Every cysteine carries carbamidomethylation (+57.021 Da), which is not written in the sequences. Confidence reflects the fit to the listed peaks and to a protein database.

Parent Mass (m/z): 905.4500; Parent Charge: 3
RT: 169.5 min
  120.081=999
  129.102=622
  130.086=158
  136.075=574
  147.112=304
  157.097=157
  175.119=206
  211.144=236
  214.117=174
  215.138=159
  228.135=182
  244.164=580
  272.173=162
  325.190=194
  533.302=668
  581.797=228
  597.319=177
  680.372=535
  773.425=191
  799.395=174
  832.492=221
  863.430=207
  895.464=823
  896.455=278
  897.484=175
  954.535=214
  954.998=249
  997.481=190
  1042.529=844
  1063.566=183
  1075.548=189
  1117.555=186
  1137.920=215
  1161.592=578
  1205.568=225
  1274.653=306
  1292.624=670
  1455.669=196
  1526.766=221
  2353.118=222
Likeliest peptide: HLPNLLDETQIFSYFSQFGTVTR as its M+1 isotope, probability 0.60; HLPNLLDETQ(deam)IFSYFSQFGTVTR, probability 0.15; HLPN(deam)LLDETQIFSYFSQFGTVTR, probability 0.15
Protein: MKI67 FHA domain-interacting nucleolar phosphoprotein (NIFK, Q9BYG3); Location: 51-73
Peak identities (best match):
- y1, 175.119
- y5, 533.302
- y6, 680.372
- y8, 895.464
- y9, 1042.529
- y11, 1292.624
- b10, 1161.592
- y19-H2O 2+, 1117.555
- internal LP, 211.144
- internal NL, 228.135
- imm F, 120.081
- imm Y, 136.075

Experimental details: Taxon: Homo sapiens. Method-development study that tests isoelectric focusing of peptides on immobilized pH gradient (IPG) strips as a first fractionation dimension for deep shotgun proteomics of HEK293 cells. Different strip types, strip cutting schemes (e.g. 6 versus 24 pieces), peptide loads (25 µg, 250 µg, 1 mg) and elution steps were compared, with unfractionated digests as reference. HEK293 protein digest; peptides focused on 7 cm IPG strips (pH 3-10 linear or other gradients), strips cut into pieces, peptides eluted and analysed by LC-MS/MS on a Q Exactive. Sample conditions: run type: fraction series; strain: HEK293; material: cells; dose: 1 mg peptide; fraction: 04. Digested with trypsin. Ions fragmented via HCD.